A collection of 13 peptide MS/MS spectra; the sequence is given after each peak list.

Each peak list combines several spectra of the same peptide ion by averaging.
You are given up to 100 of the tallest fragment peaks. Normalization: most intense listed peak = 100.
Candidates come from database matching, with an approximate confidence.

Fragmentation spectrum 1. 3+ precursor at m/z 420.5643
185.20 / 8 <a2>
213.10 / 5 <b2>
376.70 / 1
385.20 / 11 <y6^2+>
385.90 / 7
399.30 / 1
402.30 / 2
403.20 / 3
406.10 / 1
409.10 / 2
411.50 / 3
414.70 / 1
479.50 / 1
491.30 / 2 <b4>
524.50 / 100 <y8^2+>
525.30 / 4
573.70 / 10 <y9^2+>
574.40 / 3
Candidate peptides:
1. IVYDFHQLPK (fairly high, 90%)

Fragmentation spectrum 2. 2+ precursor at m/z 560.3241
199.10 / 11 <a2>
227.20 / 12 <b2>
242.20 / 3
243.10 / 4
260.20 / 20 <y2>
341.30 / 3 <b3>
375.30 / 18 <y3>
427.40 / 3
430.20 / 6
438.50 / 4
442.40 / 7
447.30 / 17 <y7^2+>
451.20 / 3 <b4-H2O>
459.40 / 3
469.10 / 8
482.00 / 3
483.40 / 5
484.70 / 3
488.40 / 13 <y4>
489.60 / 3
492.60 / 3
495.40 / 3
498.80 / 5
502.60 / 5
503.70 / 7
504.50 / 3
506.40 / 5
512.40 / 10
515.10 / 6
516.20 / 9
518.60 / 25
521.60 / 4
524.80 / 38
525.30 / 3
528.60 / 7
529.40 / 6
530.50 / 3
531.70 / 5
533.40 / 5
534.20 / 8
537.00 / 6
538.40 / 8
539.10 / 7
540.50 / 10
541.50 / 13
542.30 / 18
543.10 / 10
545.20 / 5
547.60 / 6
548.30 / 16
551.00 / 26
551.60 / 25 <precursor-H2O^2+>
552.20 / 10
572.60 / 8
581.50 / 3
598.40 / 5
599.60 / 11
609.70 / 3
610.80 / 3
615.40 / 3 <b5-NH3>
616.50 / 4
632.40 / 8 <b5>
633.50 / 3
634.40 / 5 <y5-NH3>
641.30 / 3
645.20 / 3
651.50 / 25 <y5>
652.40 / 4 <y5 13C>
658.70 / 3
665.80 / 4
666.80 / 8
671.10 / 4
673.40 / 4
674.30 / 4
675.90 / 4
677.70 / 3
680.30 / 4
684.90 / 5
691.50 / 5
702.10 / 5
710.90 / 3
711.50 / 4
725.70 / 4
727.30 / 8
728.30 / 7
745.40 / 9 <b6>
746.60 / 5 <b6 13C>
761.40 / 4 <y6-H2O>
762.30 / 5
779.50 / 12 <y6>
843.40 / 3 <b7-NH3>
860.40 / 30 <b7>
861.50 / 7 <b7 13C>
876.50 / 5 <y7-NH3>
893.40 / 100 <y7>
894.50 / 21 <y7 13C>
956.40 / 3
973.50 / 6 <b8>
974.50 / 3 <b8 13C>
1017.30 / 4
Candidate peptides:
1. LLNQYIDIK (high, 99%)

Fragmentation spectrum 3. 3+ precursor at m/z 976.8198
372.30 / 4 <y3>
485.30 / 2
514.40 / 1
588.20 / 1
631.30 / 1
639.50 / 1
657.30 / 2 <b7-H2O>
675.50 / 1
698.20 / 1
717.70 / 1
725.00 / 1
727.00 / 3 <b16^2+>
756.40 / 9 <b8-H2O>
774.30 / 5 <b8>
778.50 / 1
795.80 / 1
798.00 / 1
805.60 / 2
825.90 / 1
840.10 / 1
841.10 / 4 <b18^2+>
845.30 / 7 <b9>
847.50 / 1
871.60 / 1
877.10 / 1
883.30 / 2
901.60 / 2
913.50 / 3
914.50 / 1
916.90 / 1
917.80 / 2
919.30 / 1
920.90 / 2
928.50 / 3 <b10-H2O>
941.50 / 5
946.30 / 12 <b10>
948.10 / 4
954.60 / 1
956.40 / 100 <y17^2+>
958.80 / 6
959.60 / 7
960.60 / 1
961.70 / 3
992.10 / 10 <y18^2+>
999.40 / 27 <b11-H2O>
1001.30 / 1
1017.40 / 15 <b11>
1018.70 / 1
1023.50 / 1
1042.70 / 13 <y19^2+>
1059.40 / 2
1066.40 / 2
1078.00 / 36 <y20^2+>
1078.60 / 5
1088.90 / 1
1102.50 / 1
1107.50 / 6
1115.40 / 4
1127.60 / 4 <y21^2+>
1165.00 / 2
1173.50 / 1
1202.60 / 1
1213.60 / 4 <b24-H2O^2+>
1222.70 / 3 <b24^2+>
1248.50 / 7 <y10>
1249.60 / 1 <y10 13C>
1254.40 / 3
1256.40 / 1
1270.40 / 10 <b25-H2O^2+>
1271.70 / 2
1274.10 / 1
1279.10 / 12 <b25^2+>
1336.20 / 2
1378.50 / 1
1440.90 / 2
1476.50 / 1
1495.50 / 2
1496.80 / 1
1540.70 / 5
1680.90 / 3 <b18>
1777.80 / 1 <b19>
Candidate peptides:
1. Q(pyro)FQSGGSVATAPPAAVVEPINEM(ox)YLPQK (fairly high, 90%)

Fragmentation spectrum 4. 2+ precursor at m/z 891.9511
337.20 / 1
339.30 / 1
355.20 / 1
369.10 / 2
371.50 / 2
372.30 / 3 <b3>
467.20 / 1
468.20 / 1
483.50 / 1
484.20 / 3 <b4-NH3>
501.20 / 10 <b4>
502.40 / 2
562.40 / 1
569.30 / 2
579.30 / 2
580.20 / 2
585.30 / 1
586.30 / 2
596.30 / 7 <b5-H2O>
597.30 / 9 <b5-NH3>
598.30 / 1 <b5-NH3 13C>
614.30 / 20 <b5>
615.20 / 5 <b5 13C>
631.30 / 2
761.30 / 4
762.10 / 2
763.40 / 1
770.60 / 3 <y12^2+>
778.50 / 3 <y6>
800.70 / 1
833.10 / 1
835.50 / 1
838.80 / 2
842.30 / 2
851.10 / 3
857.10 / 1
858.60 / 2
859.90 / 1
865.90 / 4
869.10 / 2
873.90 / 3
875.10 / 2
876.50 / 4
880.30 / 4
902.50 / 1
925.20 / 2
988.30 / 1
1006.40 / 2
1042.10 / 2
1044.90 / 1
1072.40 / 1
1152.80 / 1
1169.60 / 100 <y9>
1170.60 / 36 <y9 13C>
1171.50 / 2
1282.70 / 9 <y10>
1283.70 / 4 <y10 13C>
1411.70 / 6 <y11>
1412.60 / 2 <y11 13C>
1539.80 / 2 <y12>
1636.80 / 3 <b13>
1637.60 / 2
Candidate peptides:
1. NEQEIPFFFEELLK (high, 99%)

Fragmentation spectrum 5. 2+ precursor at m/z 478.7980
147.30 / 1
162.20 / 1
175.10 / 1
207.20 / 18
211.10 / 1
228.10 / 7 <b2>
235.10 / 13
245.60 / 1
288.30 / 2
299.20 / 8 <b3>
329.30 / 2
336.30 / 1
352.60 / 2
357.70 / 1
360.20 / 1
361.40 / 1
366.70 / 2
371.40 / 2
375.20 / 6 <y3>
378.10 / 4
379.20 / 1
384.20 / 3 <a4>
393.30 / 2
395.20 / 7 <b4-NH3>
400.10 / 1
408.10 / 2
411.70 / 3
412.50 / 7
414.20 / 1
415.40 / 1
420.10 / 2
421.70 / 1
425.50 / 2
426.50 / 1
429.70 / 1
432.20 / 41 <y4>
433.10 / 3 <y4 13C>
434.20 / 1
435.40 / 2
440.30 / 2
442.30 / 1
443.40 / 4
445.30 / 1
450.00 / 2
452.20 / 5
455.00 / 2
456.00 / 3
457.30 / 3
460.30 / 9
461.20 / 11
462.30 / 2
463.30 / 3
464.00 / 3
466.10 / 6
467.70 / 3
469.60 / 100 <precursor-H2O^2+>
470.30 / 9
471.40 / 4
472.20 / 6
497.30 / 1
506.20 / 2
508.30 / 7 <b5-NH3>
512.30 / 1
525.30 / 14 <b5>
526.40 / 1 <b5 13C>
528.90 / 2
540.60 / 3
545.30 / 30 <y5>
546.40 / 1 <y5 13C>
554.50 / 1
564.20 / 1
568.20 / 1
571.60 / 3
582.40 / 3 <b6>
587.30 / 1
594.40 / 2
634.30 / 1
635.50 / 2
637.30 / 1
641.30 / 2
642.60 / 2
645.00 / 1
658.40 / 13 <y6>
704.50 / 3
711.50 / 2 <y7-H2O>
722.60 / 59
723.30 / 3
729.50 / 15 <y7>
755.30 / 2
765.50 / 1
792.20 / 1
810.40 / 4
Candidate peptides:
1. LNALLGSLR (high, 99%)

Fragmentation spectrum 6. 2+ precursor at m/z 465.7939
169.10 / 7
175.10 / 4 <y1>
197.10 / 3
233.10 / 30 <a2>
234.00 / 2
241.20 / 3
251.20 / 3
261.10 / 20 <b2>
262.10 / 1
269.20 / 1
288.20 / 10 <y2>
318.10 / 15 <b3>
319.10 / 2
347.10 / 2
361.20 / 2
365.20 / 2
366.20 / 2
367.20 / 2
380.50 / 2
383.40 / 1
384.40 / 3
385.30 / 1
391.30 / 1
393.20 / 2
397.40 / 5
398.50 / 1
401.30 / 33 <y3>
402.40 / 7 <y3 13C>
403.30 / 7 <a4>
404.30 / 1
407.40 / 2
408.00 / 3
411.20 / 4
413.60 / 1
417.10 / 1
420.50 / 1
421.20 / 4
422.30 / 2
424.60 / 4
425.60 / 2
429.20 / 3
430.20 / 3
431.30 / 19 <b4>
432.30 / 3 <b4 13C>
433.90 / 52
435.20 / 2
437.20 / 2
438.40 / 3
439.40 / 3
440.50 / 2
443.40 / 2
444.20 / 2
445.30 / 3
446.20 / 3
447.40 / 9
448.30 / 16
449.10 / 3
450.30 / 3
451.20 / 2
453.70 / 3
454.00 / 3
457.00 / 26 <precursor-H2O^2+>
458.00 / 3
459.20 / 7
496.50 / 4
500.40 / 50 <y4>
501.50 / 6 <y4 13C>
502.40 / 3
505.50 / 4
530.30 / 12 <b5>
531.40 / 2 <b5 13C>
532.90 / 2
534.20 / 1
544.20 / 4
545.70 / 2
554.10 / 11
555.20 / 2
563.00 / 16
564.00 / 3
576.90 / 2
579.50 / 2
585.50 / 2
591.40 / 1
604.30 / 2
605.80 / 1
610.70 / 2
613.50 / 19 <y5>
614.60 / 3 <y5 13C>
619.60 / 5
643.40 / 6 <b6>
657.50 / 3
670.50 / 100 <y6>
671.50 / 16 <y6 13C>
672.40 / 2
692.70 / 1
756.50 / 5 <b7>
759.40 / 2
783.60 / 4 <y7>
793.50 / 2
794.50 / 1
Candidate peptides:
1. M(ox)LGLVILR (high, 99%)

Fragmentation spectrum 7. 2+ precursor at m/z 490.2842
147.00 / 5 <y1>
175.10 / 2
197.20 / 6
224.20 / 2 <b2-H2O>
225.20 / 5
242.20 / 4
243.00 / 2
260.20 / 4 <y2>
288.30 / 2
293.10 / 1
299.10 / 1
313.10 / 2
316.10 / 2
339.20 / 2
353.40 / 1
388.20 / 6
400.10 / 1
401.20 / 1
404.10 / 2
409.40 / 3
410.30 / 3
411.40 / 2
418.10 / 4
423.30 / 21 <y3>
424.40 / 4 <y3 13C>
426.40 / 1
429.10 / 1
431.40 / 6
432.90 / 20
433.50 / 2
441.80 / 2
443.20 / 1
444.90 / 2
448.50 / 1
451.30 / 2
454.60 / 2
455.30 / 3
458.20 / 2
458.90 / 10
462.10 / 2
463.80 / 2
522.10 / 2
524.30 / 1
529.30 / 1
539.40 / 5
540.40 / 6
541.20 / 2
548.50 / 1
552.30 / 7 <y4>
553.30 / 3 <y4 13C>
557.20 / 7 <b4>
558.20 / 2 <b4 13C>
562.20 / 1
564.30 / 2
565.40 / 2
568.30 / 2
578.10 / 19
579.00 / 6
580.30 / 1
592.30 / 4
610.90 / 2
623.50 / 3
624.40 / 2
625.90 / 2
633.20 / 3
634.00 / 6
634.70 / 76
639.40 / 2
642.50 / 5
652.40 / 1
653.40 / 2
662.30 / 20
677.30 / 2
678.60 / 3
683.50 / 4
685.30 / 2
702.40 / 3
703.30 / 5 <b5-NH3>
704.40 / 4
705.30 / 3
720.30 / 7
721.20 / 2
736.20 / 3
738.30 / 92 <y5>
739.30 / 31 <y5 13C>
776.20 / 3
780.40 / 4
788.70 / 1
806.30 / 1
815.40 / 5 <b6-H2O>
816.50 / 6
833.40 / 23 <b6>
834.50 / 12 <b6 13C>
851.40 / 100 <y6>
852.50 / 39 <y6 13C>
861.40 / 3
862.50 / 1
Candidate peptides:
1. KLWEYIK (high, 99%)

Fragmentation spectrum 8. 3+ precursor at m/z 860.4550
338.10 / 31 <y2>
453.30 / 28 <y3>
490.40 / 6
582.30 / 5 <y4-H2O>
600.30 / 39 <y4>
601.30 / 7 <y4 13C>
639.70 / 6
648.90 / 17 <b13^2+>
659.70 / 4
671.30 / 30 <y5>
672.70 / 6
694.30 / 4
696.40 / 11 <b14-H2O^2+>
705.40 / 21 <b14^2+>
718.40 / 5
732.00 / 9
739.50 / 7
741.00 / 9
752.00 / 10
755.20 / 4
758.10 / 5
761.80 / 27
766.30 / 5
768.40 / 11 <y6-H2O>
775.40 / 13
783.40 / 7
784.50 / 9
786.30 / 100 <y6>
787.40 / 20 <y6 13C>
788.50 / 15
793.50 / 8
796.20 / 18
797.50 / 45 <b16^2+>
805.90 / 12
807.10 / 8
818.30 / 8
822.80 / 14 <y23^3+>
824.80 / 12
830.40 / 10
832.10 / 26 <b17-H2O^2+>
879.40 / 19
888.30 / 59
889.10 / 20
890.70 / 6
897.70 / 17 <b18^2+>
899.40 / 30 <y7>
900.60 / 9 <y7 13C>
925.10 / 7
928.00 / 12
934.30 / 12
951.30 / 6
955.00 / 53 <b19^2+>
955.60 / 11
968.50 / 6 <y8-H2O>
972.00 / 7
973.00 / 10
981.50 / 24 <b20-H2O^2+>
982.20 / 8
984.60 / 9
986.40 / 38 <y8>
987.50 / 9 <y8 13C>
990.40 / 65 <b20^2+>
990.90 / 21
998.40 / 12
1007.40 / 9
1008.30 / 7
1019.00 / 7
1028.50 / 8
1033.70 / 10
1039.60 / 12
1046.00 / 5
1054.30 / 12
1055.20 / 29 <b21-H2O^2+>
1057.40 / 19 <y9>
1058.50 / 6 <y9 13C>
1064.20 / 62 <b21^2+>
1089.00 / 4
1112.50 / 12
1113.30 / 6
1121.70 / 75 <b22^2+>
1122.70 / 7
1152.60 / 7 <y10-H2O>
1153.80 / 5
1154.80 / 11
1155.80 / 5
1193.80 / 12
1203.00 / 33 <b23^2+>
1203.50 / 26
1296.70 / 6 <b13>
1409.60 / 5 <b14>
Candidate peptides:
1. LALYGAHDVTIAAILASLDAFDYR (high, 99%)

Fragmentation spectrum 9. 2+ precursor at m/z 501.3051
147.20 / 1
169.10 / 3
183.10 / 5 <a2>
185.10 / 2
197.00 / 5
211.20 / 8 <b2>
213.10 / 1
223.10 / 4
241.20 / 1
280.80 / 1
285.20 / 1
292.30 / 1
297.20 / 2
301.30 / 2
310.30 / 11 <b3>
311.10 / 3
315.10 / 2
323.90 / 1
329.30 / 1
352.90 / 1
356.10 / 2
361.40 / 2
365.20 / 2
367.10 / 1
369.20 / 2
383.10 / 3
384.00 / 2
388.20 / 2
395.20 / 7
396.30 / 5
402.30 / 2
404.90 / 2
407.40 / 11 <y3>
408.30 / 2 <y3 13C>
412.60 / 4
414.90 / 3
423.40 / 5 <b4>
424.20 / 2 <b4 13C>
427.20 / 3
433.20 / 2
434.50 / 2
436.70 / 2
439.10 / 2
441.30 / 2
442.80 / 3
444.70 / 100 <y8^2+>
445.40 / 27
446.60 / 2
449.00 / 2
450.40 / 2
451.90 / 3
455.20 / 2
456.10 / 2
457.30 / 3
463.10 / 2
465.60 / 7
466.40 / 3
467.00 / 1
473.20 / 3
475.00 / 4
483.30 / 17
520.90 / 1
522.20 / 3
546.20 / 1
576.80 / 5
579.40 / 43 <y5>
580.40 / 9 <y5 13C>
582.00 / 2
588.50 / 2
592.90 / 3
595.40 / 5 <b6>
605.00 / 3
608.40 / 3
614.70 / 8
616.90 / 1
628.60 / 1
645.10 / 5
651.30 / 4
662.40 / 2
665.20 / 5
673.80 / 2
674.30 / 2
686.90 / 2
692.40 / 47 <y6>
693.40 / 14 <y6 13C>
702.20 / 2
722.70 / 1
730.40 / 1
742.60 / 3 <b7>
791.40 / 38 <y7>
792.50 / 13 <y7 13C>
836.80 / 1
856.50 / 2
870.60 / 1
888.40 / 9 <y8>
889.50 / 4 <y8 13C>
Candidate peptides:
1. LPVIGDFLK (high, 99%)

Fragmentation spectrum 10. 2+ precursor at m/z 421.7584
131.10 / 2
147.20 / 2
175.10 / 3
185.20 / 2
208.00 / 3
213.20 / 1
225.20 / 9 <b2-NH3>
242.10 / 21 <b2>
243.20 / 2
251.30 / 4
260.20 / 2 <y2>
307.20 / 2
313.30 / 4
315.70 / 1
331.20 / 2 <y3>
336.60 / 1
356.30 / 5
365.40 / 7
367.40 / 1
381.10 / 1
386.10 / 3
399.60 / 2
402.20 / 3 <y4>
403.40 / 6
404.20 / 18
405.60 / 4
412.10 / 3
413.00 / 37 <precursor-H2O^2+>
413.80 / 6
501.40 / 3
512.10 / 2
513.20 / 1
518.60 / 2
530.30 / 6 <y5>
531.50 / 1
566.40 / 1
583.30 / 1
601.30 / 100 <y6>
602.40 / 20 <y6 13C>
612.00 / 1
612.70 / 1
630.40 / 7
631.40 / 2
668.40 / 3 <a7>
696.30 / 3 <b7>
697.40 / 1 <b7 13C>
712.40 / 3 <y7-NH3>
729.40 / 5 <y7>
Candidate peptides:
1. LQAQAAIK (high, 99%)

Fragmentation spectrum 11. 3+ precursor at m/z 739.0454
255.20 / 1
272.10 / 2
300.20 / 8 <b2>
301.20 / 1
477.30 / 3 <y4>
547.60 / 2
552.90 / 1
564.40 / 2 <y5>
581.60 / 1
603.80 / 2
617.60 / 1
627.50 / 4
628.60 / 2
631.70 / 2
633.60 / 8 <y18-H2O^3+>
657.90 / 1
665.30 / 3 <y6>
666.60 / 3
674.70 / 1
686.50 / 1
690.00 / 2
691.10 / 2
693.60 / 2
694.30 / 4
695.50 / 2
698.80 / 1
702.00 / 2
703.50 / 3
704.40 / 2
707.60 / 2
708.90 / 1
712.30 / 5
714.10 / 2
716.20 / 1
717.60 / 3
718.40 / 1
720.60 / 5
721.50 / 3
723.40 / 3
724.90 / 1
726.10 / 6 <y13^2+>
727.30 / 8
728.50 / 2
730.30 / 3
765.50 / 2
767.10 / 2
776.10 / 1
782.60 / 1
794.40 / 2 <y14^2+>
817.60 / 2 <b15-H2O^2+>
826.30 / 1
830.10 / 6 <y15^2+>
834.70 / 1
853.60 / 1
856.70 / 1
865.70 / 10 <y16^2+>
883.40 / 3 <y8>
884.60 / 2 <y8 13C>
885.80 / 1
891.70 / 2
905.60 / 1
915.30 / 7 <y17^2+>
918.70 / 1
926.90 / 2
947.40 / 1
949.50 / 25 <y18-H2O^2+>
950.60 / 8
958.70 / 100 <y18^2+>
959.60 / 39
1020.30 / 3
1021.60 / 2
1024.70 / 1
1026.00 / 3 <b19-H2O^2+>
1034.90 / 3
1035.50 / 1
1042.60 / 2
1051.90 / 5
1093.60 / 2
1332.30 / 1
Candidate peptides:
1. LWSVAAHPM(ox)LPLFATSSQDK (high, 99%)

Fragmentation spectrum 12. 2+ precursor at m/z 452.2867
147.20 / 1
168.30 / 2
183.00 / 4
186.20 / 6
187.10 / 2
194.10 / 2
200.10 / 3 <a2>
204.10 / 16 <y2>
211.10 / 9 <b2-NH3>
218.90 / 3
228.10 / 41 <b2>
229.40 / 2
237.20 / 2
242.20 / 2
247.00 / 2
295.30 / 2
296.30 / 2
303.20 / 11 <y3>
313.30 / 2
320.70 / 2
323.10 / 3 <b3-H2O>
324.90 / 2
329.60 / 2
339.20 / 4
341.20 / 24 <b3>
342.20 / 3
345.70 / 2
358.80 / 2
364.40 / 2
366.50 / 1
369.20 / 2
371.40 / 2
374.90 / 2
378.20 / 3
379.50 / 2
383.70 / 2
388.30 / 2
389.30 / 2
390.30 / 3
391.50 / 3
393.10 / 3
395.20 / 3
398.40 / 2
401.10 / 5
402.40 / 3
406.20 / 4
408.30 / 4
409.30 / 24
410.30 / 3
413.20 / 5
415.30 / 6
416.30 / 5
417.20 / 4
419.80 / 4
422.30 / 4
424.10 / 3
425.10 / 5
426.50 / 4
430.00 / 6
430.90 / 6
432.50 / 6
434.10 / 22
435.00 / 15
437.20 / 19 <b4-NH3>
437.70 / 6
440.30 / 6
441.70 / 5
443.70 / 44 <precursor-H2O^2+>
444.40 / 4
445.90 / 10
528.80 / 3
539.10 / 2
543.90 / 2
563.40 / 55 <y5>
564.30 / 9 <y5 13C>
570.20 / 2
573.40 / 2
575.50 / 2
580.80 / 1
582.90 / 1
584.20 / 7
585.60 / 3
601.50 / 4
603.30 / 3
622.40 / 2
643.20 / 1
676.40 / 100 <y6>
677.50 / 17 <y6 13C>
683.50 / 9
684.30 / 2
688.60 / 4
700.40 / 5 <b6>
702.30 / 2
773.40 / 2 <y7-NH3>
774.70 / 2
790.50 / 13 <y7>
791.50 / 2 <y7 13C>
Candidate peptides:
1. LNLLFVGK (high, 99%)

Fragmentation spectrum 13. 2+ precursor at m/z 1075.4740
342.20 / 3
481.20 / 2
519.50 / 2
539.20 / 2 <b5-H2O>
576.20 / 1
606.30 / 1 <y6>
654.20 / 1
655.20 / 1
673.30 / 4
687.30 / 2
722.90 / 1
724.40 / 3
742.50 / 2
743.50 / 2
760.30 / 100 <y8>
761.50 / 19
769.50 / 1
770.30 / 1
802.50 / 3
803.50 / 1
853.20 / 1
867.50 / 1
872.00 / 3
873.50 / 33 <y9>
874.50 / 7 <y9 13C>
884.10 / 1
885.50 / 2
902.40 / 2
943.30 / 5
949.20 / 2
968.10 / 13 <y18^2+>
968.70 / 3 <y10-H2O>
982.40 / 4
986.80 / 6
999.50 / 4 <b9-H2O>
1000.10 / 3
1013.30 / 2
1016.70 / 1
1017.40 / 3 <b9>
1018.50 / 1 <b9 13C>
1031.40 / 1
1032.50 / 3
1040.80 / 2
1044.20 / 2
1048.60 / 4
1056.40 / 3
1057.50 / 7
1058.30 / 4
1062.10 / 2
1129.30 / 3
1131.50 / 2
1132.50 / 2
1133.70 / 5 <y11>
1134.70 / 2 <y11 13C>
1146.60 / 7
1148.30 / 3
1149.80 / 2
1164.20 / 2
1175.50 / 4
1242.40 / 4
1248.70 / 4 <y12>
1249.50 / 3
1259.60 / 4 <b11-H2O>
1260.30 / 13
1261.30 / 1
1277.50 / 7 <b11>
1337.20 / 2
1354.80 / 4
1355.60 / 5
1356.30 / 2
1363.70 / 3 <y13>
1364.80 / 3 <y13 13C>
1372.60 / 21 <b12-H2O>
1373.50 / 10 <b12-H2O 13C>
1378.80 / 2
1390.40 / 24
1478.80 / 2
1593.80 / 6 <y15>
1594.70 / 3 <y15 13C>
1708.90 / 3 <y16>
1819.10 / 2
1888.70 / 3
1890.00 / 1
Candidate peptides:
1. QSPEDDDDDFIIPGSSSTPK (high, 99%)

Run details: Species sampled: Schizosaccharomyces pombe. Peptides were fragmented with CID. MS2 resolution: low (0.5 m/z tolerance).